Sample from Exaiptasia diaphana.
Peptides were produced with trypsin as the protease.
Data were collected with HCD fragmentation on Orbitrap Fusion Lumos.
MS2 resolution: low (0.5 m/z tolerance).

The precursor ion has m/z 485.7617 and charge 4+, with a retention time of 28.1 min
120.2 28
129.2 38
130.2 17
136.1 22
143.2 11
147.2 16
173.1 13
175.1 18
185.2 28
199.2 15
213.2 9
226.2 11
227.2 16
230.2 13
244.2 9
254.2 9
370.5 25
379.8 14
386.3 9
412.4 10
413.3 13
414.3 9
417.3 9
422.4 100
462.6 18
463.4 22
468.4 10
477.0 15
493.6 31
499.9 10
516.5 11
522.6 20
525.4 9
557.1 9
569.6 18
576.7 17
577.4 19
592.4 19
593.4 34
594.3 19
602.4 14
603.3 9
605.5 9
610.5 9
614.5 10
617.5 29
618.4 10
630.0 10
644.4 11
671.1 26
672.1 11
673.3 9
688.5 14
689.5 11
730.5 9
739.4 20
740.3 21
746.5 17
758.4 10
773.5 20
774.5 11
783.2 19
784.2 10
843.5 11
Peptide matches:
#1 IVYSHLDNPKEQEIVR	firm
Elemental formula: C86H138N24O27; Monoisotopic mass: 1939.0163 Da; Mass error: +0.7 ppm; Bond coverage: 11 of 15; Protein match: Aconitate hydratase, mitochondrial (A0A913X5C2); Neutral mass: 1939.018 Da; Residues whose order the peaks leave open: I1-V2, P9-K10, E13-V15
Marked peaks:
* 175.1 = y1
* 516.5 = y4
* 644.4 = y5
* 773.5 = y6
* 499.9 = y8²⁺
* 557.1 = y9²⁺
* 614.5 = y10²⁺
* 671.1 = y11²⁺
* 739.4 = y12²⁺
* 493.6 = y12³⁺
* 783.2 = y13²⁺
* 213.2 = b2
* 463.4 = b4
* 185.2 = a2
* 136.1 = immonium Y
* 774.5 = y6 iso1